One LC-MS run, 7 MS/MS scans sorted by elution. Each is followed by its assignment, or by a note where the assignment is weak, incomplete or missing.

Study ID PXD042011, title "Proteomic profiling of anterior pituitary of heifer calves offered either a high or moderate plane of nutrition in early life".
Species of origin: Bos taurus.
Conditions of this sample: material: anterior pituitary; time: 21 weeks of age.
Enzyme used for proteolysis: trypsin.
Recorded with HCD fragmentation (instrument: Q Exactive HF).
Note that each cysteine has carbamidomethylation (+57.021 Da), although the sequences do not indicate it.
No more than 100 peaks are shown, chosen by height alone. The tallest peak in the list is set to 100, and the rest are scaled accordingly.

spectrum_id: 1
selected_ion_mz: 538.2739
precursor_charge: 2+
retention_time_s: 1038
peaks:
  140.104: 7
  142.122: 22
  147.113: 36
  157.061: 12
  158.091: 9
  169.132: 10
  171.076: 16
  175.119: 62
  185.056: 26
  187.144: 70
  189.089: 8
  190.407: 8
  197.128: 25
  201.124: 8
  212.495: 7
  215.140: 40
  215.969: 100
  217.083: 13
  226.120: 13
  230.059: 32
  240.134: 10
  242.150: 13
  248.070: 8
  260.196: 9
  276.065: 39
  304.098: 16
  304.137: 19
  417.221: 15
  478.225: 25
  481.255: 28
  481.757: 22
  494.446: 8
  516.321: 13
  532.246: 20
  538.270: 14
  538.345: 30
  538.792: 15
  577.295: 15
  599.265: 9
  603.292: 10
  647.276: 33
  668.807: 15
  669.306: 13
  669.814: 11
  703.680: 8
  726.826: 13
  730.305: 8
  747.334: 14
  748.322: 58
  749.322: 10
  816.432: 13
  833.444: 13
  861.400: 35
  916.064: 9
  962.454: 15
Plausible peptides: not identified
Observed mass: 1074.533 Da

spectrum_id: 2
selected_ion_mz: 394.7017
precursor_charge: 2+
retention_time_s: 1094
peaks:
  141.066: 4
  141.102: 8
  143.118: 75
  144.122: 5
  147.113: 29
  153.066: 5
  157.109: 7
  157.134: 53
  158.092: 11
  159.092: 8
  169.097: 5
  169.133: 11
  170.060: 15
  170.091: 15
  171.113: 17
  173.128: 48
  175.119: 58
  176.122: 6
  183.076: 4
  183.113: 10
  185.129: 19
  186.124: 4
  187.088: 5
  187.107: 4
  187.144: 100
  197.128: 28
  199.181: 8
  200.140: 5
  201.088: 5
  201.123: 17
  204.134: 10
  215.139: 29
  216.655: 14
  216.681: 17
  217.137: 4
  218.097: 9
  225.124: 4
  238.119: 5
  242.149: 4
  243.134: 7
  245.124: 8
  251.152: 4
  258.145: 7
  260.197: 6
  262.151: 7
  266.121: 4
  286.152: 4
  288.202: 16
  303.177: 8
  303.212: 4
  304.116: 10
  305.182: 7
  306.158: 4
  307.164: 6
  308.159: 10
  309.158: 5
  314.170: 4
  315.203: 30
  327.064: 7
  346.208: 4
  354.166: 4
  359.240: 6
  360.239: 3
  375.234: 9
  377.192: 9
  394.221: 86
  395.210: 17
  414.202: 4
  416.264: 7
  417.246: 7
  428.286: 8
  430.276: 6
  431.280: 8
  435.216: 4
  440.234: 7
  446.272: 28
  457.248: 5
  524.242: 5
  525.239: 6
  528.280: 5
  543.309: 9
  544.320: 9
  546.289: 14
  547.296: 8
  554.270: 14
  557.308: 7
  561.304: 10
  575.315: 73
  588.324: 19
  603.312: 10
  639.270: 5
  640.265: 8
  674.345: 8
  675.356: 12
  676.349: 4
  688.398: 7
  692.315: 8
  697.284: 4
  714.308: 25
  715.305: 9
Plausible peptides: no reliable match
Observed mass: 787.389 Da

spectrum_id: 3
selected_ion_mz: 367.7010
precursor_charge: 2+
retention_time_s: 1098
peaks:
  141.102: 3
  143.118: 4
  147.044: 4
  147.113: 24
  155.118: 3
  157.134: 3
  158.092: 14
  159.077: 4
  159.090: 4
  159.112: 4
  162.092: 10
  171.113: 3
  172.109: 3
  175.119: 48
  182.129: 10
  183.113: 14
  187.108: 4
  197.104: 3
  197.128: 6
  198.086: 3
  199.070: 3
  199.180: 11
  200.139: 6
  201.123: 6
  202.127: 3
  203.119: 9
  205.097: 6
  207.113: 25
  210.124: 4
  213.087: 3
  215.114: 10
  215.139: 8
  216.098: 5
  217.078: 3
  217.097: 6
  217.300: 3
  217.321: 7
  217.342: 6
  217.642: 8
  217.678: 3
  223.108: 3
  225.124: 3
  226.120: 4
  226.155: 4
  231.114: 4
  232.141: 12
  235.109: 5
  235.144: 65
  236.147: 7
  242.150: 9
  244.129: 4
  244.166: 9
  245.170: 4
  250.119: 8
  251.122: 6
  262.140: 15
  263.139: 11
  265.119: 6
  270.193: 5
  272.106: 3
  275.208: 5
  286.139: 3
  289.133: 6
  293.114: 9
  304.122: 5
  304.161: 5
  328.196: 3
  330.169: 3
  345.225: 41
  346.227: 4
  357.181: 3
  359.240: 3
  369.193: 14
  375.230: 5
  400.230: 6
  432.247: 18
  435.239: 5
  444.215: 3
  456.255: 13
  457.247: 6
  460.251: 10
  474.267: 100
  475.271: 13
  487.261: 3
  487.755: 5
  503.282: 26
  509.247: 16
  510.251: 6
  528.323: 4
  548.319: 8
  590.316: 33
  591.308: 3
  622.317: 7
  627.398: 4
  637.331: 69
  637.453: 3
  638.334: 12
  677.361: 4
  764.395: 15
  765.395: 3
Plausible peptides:
1. GFGQIGR | 0.50
Observed mass: 733.387 Da
Peaks accounted for: 175.119 is y1 | 232.141 is y2 | 345.225 is y3 | 205.097 is b2 | 158.092 is y1-17 | 215.114 is y2-17 | 328.196 is y3-17 | 456.255 is y4-17 | 346.227 is y3+i

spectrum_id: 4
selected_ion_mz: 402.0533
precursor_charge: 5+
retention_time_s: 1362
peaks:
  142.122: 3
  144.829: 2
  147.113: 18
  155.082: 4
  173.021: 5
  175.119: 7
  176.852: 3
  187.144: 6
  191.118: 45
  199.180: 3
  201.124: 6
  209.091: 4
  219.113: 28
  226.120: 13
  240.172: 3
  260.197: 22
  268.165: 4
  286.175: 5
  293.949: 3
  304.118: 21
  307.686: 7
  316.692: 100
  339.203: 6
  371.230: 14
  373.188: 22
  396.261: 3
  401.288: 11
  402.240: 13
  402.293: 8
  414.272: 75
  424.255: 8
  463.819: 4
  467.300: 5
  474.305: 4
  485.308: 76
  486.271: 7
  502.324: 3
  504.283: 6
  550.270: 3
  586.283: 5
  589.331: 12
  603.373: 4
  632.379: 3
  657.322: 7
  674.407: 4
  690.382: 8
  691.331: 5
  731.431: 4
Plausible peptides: unassigned
Observed mass: 2005.230 Da

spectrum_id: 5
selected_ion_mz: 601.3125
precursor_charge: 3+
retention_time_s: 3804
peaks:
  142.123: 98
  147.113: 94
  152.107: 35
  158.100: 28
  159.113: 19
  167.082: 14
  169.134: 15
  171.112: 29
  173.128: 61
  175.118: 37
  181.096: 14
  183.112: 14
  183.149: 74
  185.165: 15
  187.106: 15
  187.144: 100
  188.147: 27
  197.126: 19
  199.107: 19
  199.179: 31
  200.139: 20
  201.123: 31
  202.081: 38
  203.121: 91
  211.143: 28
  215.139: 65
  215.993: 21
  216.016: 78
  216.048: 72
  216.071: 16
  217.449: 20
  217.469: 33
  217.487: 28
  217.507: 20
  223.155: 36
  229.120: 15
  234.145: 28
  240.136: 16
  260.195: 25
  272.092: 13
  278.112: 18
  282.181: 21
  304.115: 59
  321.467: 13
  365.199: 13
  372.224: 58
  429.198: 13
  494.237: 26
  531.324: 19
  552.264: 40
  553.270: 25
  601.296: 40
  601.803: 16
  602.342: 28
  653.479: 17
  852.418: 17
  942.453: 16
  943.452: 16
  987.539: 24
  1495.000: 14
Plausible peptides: unassigned
Observed mass: 1800.916 Da

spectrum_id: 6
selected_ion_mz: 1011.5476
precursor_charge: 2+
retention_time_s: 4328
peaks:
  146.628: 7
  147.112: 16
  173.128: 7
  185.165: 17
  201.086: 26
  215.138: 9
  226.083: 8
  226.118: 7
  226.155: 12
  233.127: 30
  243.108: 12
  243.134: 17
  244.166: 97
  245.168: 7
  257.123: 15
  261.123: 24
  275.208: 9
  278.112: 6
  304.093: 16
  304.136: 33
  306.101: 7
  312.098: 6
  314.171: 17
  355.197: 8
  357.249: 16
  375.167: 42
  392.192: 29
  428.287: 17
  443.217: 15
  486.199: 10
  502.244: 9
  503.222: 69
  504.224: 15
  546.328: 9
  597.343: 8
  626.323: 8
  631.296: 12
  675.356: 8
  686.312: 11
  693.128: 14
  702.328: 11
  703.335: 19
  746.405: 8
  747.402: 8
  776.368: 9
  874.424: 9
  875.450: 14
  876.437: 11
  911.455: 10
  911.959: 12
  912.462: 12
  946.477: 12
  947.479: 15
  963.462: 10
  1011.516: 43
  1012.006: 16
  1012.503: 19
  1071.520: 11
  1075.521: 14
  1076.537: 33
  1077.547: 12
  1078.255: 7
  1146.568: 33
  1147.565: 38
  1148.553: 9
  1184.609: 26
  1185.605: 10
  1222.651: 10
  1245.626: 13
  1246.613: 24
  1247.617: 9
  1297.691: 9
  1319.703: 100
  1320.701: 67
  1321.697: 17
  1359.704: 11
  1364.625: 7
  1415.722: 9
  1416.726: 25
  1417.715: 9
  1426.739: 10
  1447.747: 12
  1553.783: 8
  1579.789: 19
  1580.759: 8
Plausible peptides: unknown
Observed mass: 2021.081 Da
A peptide near this m/z would explain some peaks: AELEYGLVAEAEAEAAEKK (2+, m/z 1011.01): 147.112 is y1 | 201.086 is b2 | 275.208 is y2 | 314.171 is b3 | 443.217 is b4 | 546.328 is y5 | 746.405 is y7 | 875.450 is b8 | 1075.521 is y10 | 1146.568 is b11 | 1245.626 is y12

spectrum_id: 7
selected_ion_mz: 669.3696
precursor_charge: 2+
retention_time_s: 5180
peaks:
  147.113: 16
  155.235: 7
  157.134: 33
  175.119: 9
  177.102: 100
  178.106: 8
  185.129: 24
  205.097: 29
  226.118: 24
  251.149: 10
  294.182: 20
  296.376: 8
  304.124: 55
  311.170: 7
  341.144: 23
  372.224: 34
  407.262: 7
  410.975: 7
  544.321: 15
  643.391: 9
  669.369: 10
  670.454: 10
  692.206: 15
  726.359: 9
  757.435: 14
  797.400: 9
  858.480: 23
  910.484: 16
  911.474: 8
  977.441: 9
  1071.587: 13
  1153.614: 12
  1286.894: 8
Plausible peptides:
1. ALGSVLAYLTDSK | 0.90
Formula: C60H100N14O20 | Precursor mass error: +0.6 ppm | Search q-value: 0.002 | From protein: Paladin (PALD1, A0A3Q1N7G2) | Position in protein: 520-532 | Species: Bos taurus | Observed mass: 1336.725 Da
Peaks accounted for: 147.113 is y1 | 726.359 is y6 | 797.400 is y7 | 910.484 is y8 | 1153.614 is y11 | 185.129 is b2 | 311.170 is b4-18 | 757.435 is b8-18 | 157.134 is a2 | 669.369 is precursor(2+)